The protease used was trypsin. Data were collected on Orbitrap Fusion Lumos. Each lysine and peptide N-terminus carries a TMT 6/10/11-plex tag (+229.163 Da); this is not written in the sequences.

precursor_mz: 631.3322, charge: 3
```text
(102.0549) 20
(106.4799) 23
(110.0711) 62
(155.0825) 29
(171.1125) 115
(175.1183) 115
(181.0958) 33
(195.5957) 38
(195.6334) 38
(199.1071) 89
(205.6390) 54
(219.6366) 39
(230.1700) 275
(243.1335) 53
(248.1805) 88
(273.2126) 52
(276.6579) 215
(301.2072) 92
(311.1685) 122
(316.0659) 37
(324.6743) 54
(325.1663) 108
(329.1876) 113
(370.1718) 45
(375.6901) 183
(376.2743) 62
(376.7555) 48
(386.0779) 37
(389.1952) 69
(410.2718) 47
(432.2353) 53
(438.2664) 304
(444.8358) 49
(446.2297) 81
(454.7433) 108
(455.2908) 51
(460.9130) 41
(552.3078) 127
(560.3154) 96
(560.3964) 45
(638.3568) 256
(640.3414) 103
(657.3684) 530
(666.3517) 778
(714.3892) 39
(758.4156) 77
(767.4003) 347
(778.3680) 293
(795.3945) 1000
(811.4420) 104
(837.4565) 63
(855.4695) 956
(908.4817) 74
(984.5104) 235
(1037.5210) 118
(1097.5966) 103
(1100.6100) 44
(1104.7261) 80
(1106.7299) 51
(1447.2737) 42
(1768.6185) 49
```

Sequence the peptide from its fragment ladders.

Taking the precursor at m/z 631.3322 with its charge of 3+, we get a neutral mass of 1890.975 Da.

y series read C-terminus first; origin at water plus a proton (19.018):
y1 175.1183: +156.1005 = R
y ion 560.3154: +385.1971 = an unread stretch
y ion 657.3684: +97.0530 = P
y ion 758.4156: +101.0472 = T
y ion 855.4695: +97.0539 = P
y ion 984.5104: +129.0409 = E
y ion 1097.5966: +113.0862 = L/I
From the last y ion to the intact peptide (MH+): 794.39 = an unread stretch

b ladder, read from the N-terminal end, beginning with a proton (1.007):
b1 301.2072: +300.1999 = A with the terminal +229.16
b2 438.2664: +137.0592 = H
b3 552.3078: +114.0414 = N
b4 666.3517: +114.0439 = N
b5 795.3945: +129.0428 = E
b6 908.4817: +113.0872 = L/I
b7 1037.5210: +129.0393 = E

That gives AHNNELEPTP[385.1971 Da]R; these steps do not settle the rest. Read L as L or I.

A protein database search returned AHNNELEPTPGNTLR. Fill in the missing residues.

Gap 385.1971 -> GNTL (385.196)
Its calculated mass is 1890.975 Da, and the precursor gives 1890.975.

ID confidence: 0.99
Peak annotations:
175.1183 → y1
560.3154 → y5
657.3684 → y6
329.1876 → y6^2
758.4156 → y7
855.4695 → y8
984.5104 → y9
1097.5966 → y10
301.2072 → b1
438.2664 → b2
219.6366 → b2^2
552.3078 → b3
276.6579 → b3^2
666.3517 → b4
795.3945 → b5
908.4817 → b6
454.7433 → b6^2
1037.5210 → b7
640.3414 → y6-17
837.4565 → y8-18
324.6743 → b4-18^2
325.1663 → b4-17^2
778.3680 → b5-17
389.1952 → b5-18^2
446.2297 → b6-17^2
273.2126 → a1
410.2718 → a2
638.3568 → a4
767.4003 → a5
155.0825 → PG internal
171.1125 → PT-28 internal
181.0958 → PT-18 internal
199.1071 → PT internal
243.1335 → EL internal
370.1718 → TPGN internal
102.0549 → imm E
110.0711 → imm H
230.1700 → whole tag